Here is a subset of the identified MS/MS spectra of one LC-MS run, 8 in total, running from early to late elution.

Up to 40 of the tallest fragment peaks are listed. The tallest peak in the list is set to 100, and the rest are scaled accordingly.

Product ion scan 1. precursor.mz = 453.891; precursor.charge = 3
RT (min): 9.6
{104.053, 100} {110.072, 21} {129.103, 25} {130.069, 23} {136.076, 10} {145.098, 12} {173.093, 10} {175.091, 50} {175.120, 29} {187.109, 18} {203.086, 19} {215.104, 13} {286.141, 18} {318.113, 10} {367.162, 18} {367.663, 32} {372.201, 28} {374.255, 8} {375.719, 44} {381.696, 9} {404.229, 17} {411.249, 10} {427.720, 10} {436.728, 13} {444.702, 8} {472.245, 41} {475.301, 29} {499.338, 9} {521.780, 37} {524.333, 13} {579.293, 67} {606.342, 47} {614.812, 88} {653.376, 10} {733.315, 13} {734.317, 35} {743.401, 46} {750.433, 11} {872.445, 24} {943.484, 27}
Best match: MADVAEHMTAKR (secure)
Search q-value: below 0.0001
Assigned peaks:
ion	m/z
imm. M	104.05
imm. H	110.07
int TA-CO	145.10
int TA	173.09
a2	175.09
y1	175.12
int DV-CO	187.11
b2	203.09
int DV	215.10
int ADV	286.14
b3	318.11
y6 2+	372.20
y3	374.26
y7-H2O 2+	427.72
y7 2+	436.73
y8 2+	472.25
y4	475.30
y9 2+	521.78
y10 2+	579.29
y5	606.34
y11 2+	614.81
y6	743.40
y7	872.45
y8	943.48
Further peaks fit a co-eluting peptide: TGPEIHVR/2 at m/z 454.75, with y3 411.25, y4 524.33, y5 653.38, y6 750.43

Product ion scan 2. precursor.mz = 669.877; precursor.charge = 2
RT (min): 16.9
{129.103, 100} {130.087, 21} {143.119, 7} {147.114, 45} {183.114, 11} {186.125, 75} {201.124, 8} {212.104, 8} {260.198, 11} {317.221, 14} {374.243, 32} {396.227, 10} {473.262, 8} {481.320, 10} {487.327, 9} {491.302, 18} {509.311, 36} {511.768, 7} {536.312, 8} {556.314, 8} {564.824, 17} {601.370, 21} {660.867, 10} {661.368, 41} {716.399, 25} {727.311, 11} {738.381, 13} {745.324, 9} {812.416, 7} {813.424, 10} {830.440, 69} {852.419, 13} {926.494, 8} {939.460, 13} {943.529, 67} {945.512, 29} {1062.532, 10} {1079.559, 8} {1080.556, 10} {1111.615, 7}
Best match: SSEIIQHGLGGIK (probable)
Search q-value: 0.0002
Assigned peaks:
ion	m/z
y1-H2O	129.10
y1-NH3	130.09
y1	147.11
y2	260.20
y3	317.22
y4	374.24
y5	487.33
b10 2+	511.77
precursor-H2O 2+	660.87
precursor-NH3 2+	661.37
b8	852.42
b11-NH3	1062.53
b11	1079.56
b11 M+1	1080.56

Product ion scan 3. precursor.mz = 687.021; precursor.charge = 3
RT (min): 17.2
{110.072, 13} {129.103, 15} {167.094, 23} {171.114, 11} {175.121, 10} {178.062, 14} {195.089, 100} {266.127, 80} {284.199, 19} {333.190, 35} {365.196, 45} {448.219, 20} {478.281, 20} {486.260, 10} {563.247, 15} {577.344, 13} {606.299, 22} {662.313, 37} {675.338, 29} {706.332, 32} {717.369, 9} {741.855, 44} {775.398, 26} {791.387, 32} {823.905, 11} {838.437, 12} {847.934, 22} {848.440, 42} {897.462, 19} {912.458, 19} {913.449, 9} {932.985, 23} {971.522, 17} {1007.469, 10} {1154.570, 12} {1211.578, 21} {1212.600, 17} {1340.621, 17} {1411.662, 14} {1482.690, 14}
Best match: GHAVIVAAEGGGQHLVDDTGR (secure)
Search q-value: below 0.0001
Assigned peaks:
ion	m/z
imm. H	110.07
a2	167.09
int AV	171.11
y1	175.12
b2	195.09
b3	266.13
int AVI	284.20
y3	333.19
b4	365.20
y4	448.22
b5	478.28
y5	563.25
b6	577.34
y12 2+	606.30
y6	662.31
y14 2+	706.33
y15 2+	741.86
y7	775.40
y16 2+	791.39
y17 2+	847.93
y17 2+ M+1	848.44
y18 2+	897.46
y8	912.46
y19 2+	932.99
y11	1154.57
y12	1211.58
y13	1340.62
y14	1411.66
y15	1482.69

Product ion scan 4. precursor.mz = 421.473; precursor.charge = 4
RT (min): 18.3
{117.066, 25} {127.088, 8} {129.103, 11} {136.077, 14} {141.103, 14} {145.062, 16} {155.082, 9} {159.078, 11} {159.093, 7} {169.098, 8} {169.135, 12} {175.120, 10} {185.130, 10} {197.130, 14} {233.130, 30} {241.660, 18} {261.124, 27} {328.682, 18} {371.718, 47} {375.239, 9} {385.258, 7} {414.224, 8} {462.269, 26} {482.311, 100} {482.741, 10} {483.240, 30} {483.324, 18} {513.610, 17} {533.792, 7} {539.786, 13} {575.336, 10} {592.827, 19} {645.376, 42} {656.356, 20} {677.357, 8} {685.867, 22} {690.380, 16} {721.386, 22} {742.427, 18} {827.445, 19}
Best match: SGPAWTQKHDLSSLR (secure)
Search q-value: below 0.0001
Assigned peaks:
ion	m/z
a2	117.07
b2	145.06
imm. W	159.09
y1	175.12
y3	375.24
y7 2+	414.22
y4	462.27
y13 3+	513.61
y9-NH3 2+	533.79
y10 2+	592.83
y11-NH3 2+	677.36
y11 2+	685.87
y6	690.38
y12 2+	721.39
y7	827.45
Further peaks fit a co-eluting peptide: VPYPPLR/2 at m/z 421.25, with b2 197.13, y3 385.26, y4 482.31, y5 645.38, y6 742.43

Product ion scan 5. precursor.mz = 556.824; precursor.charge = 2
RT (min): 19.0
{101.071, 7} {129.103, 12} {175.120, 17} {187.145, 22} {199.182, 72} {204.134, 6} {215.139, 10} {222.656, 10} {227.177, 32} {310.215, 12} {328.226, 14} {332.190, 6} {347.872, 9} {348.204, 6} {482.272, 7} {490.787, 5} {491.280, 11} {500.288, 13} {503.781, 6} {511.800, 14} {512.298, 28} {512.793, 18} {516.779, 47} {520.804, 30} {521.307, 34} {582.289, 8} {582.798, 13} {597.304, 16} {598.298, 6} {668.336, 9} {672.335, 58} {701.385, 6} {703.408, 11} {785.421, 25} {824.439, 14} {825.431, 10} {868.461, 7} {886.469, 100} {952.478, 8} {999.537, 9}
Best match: IITIDGPAGAGK (secure)
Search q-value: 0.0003
Assigned peaks:
ion	m/z
y1-H2O	129.10
int IT-CO	187.15
a2	199.18
y2	204.13
int IT	215.14
b2	227.18
b3-H2O	310.22
b3	328.23
y4	332.19
y11-H2O 2+	491.28
y6	500.29
y8	672.34
y9	785.42
y10-H2O	868.46
y10	886.47
y11	999.54

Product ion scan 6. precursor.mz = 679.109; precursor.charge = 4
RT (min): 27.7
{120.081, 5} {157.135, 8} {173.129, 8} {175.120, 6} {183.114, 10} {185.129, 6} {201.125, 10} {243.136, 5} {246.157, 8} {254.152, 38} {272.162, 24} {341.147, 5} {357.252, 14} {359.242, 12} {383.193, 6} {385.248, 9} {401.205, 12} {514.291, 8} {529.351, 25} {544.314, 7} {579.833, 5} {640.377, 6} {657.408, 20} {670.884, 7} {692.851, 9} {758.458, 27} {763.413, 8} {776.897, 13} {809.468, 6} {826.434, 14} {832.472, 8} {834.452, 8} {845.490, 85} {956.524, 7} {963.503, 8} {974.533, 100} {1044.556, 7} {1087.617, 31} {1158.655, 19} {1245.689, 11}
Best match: KRGYLVDPDPQDPAVVEAFQNGAVK (probable)
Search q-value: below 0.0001
Assigned peaks:
ion	m/z
imm. F	120.08
b12 2+	692.85
y7	763.41
b14 2+	776.90
b15 2+	826.43
b7	832.47
y8	834.45
y9	963.50
b9	1044.56
Further peaks fit a co-eluting peptide: LSALESTQGLLAR/2 at m/z 679.89, with y1 175.12, b2 201.13, y2 246.16, b3 272.16, y3 359.24, b4 385.25, b5 514.29, y5 529.35, y6 657.41, y7 758.46, y8 845.49, y9 974.53, y10 1087.62, y11 1158.66, y12 1245.69

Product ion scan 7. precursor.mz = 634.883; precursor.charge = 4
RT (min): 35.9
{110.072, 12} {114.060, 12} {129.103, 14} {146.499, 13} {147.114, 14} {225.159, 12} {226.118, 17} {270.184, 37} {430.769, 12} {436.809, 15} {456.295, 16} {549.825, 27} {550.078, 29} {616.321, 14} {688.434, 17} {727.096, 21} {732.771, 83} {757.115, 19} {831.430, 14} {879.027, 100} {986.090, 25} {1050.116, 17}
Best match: LGVAPQTLPFHLGRPLAQALPALR (probable)
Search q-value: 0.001
Assigned peaks:
ion	m/z
imm. H	110.07
int PQ	226.12
b3	270.18
y4	456.30
y13 2+	688.43
y20 3+	732.77
y16 2+	879.03
y18 2+	986.09
y19 2+	1050.12

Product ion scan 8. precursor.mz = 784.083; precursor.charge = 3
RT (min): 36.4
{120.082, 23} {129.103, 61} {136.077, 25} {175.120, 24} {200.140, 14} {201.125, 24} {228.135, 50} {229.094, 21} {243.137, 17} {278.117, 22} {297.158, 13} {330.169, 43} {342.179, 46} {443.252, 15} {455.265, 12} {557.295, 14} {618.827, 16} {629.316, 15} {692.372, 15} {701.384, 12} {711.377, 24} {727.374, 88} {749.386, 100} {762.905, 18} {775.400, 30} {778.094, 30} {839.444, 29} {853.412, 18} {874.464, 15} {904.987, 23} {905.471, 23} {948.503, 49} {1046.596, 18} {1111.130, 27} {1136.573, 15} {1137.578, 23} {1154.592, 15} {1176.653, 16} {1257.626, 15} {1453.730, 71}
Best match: INNLSLEIPVFEKTSDAFANK (probable)
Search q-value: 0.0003
Assigned peaks:
ion	m/z
imm. F	120.08
y1-H2O	129.10
a2	200.14
int LS	201.13
b2	228.14
int NN	229.09
int LE	243.14
int SLE	330.17
b3	342.18
int LSLE	443.25
b4	455.27
y11 2+	629.32
y13 2+	727.37
y14-NH3 2+	775.40
precursor-H2O 3+	778.09
y15-H2O 2+	839.44
y8	853.41
y16 2+	904.99
y17 2+	948.50
y11	1257.63
y13	1453.73

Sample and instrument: The sample: material: cells; genotype: wild type; treatment: electron donor: ethanol; dose: 20 mM; medium: sulfate basal medium with cobalt and vitamin B12; time: mid-exponential phase. enzyme=trypsin. The measurements used Orbitrap Exploris 480 as the mass spectrometer and HCD for fragmentation.